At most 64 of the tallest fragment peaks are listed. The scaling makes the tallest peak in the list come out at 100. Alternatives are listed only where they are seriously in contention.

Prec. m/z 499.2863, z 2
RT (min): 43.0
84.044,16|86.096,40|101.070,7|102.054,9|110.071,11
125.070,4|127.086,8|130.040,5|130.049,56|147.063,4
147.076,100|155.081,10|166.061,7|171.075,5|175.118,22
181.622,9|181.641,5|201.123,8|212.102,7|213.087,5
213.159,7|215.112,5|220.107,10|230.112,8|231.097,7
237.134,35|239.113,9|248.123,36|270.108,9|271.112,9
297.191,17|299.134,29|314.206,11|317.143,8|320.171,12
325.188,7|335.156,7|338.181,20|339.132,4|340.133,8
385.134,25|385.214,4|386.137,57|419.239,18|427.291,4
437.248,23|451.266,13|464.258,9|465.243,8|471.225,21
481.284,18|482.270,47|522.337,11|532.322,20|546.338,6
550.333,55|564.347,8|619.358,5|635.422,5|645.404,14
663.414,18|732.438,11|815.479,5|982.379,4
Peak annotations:
  147.076 y1 +Q
  248.123 y2 +T
  335.156 y3 +S
  237.134 b2 +VH
  338.181 b3 +T
  437.248 b4 +V
  550.333 b5 +L
  663.414 b6 +I
  130.049 y1-NH3
  230.112 y2-H2O
  231.097 y2-NH3
  317.143 y3-H2O
  320.171 b3-H2O
  419.239 b4-H2O
  532.322 b5-H2O
  645.404 b6-H2O
  732.438 b7-H2O
  522.337 a5
  635.422 a6
  201.123 TV internal
  213.159 VL internal
  239.113 HT internal
  314.206 TVL internal
  427.291 TVLI internal
  451.266 HTVL internal
  84.044 immonium Q-NH3
  86.096 immonium L/I
  101.070 immonium Q
  110.071 immonium H
Interpretation: VHTVLISTQ (99%)
Molecular formula: C44H76N12O14
Calculated monoisotopic mass: 996.5604 Da
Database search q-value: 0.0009
Measured neutral mass: 996.558 Da
Peptide ends: one end was not made by the enzyme
Order not fixed by the main ion series: V1-H2

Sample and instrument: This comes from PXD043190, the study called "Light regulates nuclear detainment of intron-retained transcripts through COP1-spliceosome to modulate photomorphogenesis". Organism: Arabidopsis thaliana. Sample conditions: genotype: DCS2 overexpression (YFP tag); treatment: immunoprecipitation bait DCS2 (YFP tag). The proteins were cleaved with trypsin. Instrument = Orbitrap Fusion; fragmentation = HCD.